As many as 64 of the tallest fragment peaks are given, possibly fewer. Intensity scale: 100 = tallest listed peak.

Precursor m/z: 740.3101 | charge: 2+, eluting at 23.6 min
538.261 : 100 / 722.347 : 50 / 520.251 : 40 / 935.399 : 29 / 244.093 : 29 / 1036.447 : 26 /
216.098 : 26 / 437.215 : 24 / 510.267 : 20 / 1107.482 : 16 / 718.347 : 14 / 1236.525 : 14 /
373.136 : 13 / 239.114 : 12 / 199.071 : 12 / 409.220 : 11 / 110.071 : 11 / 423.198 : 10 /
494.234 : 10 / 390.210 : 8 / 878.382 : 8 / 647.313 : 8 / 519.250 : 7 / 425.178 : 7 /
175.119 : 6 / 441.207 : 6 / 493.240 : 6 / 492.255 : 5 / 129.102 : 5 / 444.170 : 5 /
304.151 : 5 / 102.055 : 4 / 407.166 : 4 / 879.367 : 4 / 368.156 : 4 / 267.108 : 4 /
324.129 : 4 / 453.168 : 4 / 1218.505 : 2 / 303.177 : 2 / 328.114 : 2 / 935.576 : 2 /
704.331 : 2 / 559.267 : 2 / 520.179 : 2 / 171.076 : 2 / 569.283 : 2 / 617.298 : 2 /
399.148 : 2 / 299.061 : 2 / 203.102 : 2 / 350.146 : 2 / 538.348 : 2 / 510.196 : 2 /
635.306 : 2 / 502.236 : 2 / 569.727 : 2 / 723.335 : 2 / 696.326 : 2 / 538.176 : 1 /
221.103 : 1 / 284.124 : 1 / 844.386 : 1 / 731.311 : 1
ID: [Carbamidomethyl]-GEEATGC[Carbamidomethyl]AQESQR (confidence 0.65); or GE[Carbamidomethyl]EATGC[Carbamidomethyl]AQESQR (confidence 0.05)
Same sequence; the site is what is uncertain.
Interpreted peaks for the leading candidate: 102.055 (E immonium); 175.119 (y1); 216.098 (a2); 244.093 (b2); 303.177 (y2); 373.136 (b3); 390.210 (y3); 444.170 (b4); 519.250 (y4); 647.313 (y5); 718.347 (y6); 731.311 (prec-18^2+); 878.382 (y7); 935.399 (y8); 1036.447 (y9); 1107.482 (y10); 1218.505 (y11-18); 1236.525 (y11)

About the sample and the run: The specimen is from Mus musculus. Recorded for this sample: genotype: wild type. Protease for the digest: trypsin. The instrument in this experiment was Q Exactive Plus; ions were fragmented by HCD.